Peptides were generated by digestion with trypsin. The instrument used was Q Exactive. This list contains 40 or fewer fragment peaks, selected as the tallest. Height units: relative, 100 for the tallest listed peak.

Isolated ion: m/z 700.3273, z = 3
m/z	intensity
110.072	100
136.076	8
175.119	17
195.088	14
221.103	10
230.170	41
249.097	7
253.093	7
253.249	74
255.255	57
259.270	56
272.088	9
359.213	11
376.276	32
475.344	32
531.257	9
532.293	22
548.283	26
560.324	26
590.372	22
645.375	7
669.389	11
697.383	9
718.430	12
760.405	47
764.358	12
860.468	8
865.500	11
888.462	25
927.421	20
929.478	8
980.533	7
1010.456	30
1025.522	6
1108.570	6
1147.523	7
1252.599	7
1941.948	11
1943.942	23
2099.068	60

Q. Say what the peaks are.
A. 175.119 [y1], 548.283 [y4], 764.358 [y6], 927.421 [y7], 532.293 [b4], 645.375 [b5], 760.405 [b6], 888.462 [b7], 1025.522 [b8], 531.257 [y4-NH3], 1010.456 [y8-CH4SO], 1147.523 [y9-CH4SO], 860.468 [a7], 110.072 [Imm-H], 136.076 [Imm-Y], 230.170 [intact tag]

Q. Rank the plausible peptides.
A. [+229.1629]-GASSIDQHM[+15.9949]YSEPFER
Reliability: secure

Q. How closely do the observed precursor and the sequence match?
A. Theoretical m/z 700.3282; mass error -1.3 ppm.

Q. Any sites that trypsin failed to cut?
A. It has none.

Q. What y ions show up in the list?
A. y1, y4, y6 and y7.

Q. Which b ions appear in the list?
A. b4, b5, b6, b7 and b8.